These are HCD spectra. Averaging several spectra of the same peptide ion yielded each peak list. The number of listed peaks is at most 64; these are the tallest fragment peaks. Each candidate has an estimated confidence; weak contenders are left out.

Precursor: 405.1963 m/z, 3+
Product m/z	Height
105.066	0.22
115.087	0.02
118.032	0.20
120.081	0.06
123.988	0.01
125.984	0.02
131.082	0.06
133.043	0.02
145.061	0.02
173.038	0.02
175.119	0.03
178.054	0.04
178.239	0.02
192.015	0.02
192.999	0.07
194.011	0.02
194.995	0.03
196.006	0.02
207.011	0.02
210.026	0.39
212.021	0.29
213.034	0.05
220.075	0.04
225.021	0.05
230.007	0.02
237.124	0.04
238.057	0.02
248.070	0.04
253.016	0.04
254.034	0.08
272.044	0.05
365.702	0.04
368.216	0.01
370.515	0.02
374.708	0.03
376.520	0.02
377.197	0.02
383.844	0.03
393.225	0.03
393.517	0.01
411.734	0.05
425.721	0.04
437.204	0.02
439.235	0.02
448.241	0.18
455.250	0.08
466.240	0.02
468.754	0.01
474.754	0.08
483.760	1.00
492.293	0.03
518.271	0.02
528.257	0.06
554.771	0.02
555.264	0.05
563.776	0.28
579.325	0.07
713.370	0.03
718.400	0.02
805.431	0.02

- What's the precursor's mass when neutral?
  A neutral mass of 1212.567 Da follows from (m/z − 1.00728) × 3.

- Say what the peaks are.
  y2 (237.12) | y3 (393.23) | y4 (492.29) | y5 (579.33) | y6^2 (368.22) | y7^2 (411.73) | y8^2 (455.25) | y9^2 (483.76) | y10^2 (563.78) | b2 (248.07) | y6-17 (718.40) | y7-17 (805.43) | y9-18^2 (474.75) | y10-18^2 (554.77) | y10-17^2 (555.26) | a2 (220.08) | GS internal (145.06) | immonium F (120.08) | immonium C(cam) (133.04)

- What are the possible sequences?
  SC(cam)GSSRSVRFA
Confidence in the match: near certain
Other candidates: none found

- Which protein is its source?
  Keratin, type II cuticular Hb5 (KRT85, P78386), residues 497 to 507.

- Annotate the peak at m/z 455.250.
  The ion observed at m/z 455.250 is y8^2. It represents the last 8 residues (SSRSVRFA), charge 2+.